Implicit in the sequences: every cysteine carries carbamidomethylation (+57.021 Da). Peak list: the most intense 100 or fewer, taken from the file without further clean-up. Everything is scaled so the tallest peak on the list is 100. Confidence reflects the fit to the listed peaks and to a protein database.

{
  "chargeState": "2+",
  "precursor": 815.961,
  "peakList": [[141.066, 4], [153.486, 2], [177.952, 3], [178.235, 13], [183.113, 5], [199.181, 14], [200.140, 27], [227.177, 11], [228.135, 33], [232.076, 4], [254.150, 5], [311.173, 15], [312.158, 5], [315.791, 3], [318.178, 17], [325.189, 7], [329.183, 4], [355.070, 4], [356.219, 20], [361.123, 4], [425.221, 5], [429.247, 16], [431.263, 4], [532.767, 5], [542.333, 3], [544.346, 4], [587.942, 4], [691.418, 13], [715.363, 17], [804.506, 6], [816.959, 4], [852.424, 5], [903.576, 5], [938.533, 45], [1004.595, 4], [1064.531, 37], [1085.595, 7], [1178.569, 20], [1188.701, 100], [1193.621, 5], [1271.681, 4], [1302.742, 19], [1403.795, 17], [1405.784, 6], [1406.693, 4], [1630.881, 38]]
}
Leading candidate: NLTNPSTVIFLIGNK
Conf.: near certain, 99%
Modifications: none
Theoretical neutral mass: 1629.9090 Da
Measured neutral mass: 1629.907 Da
Fragment ions:
318.178 y3
431.263 y4
544.346 y5
691.418 y6
804.506 y7
903.576 y8
1188.701 y11
1302.742 y12
1403.795 y13
228.135 b2
329.183 b3
311.173 b3-18
312.158 b3-17
425.221 b4-18
200.140 a2
199.181 int. LI-28
227.177 int. LI

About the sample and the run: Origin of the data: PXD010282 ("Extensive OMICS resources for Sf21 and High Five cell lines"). Organisms in this study: Spodoptera frugiperda and Trichoplusia ni. Peptides were produced with trypsin as the protease. Where isotope peaks gave a fragment's charge, it was converted to its singly charged m/z.